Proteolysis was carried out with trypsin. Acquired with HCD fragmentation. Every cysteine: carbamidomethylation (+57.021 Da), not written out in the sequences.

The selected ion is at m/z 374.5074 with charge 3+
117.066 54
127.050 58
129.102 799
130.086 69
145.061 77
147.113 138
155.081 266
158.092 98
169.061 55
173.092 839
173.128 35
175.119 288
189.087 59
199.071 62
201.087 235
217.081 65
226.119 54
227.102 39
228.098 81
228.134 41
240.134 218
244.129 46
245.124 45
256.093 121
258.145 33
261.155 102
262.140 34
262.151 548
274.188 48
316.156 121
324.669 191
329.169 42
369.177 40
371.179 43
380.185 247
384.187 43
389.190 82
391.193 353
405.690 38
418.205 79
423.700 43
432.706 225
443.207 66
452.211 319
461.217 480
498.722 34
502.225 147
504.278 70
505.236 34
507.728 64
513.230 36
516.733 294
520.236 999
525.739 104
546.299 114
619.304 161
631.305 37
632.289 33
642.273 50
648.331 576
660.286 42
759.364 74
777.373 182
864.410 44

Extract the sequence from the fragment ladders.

The neutral mass of the precursor (m/z 374.5074, 3+) is 1120.500 Da.

Beginning at water plus a proton (19.018), read the y ions from the C-terminus:
y1 175.119: +156.101 = R
y2 262.151: +87.032 = S
y3 391.193: +129.042 = E
y4 520.236: +129.043 = E
y5 648.331: +128.095 = K
y6 777.373: +129.042 = E
y7 864.410: +87.037 = S
Going from the last y ion to the whole peptide (MH+): 257.10 = tentatively A + W, or C(+57.02) + P, or E + Q, order unknown

That gives <gap 257.10>SEKEESR; these steps do not settle the rest.

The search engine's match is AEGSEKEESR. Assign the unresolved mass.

- AEG: calculated 257.101, observed 257.10
The whole peptide comes to 1120.500 Da, against 1120.500 measured.

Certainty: 99%
Fragment assignments: 117.066 is int(GS-CO), 127.050 is int(GS-H2O), 145.061 is int(GS), 158.092 is y1-NH3, 173.092 is a2, 175.119 is y1, 189.087 is int(SE-CO), 199.071 is int(SE-H2O), 201.087 is b2, 217.081 is int(SE), 240.134 is int(EK-H2O), 245.124 is y2-NH3, 258.145 is int(EK), 262.151 is y2, 316.156 is y5-NH3++, 324.669 is y5++, 380.185 is y6-H2O++, 389.190 is y6++, 391.193 is y3, 423.700 is y7-H2O++, 432.706 is y7++, 452.211 is y8-H2O++, 461.217 is y8++, 502.225 is y4-H2O, 516.733 is y9-H2O++, 520.236 is y4, 525.739 is y9++, 631.305 is y5-NH3, 648.331 is y5, 759.364 is y6-H2O, 777.373 is y6, 864.410 is y7